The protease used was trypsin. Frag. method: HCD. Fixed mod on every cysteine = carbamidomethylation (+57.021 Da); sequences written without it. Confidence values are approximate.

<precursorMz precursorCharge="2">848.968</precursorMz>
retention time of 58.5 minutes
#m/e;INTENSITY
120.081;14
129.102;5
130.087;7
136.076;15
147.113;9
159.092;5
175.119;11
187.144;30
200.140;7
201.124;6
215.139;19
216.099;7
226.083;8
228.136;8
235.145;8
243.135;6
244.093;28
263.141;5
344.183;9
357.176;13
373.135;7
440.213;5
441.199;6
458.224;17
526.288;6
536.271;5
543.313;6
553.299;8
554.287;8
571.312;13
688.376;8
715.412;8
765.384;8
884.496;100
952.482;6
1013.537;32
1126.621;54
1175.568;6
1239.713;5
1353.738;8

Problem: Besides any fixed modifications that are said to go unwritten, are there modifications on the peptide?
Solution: No, nothing to report.

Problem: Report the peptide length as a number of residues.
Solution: 15 residues long.

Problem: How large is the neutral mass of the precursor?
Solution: A neutral mass of 1695.921 Da follows from (m/z − 1.00728) × 2.

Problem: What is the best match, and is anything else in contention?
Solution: TIENILEPVAQQVSR
Certainty: confident, 99%
Runners-up: -

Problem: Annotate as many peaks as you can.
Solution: 884.496 [y8], 1126.621 [y10], 1013.537 [y9], 187.144 [a2], 244.093 [int EN], 215.139 [b2], 458.224 [b4], 571.312 [b5], 357.176 [int IEN], 175.119 [y1], 344.183 [b3], 226.083 [int EN-H2O], 553.299 [b5-H2O], 1353.738 [y12], 554.287 [b5-NH3], 688.376 [y6], 228.136 [int NI], 200.140 [int NI-CO], 216.099 [int EN-CO], 441.199 [b4-NH3], 243.135 [int IE], 543.313 [a5], 1239.713 [y11], 440.213 [b4-H2O]

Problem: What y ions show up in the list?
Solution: y1, y6, y8, y9, y10, y11 and y12.